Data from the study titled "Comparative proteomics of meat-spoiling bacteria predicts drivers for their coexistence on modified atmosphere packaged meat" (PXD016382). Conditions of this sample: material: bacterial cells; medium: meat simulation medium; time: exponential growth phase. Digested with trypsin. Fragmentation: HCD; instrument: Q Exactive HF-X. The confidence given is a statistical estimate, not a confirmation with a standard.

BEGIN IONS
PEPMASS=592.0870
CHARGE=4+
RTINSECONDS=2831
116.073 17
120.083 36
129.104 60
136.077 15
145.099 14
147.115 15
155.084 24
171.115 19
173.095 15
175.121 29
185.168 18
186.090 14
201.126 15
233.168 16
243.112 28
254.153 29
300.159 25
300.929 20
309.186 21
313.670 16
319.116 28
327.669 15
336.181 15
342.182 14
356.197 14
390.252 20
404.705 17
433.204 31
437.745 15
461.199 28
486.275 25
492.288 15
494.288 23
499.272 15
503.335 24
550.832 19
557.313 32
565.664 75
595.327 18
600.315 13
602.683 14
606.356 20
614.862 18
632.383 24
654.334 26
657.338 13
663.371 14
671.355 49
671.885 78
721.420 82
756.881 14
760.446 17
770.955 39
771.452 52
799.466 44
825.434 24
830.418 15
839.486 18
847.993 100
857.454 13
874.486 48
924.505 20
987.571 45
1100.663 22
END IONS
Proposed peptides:
  ATKGQANPGVVNQLLNQELSKR [99%]
Chemical formula: C100H173N33O33; Monoisotopic mass: 2364.2874 Da; Error: +13.3 ppm; Bond coverage: 17 of 21; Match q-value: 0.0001; Organism: Carnobacterium divergens; Neutral mass: 2364.319 Da
Labelled peaks: a(2) = 145.099, b(2)-H2O = 155.084, b(2) = 173.095, y(1) = 175.121, internal GQ = 186.090, internal LS = 201.126, internal NQ = 243.112, y(6)+++ = 254.153, b(7)-NH3++ = 327.669, b(7)++ = 336.181, internal VNQ = 342.182, internal NQL = 356.197, y(3) = 390.252, b(9)-NH3++ = 404.705, y(7)++ = 437.745, b(5) = 486.275, y(8)++ = 494.288, y(4) = 503.335, y(9)++ = 550.832, b(6) = 557.313, y(15)+++ = 565.664, internal PGVVNQ = 595.327, y(10)-NH3++ = 606.356, y(10)++ = 614.862, y(5) = 632.383, b(7)-NH3 = 654.334, y(11)-NH3++ = 663.371, b(7) = 671.355, y(11)++ = 671.885, y(12)++ = 721.420, y(6) = 760.446, y(13)++ = 770.955, y(13)++ iso1 = 771.452, y(14)++ = 799.466, b(9) = 825.434, y(15)-NH3++ = 839.486, y(15)++ = 847.993, y(7)-NH3 = 857.454, y(7) = 874.486, b(10) = 924.505, y(8) = 987.571, y(9) = 1100.663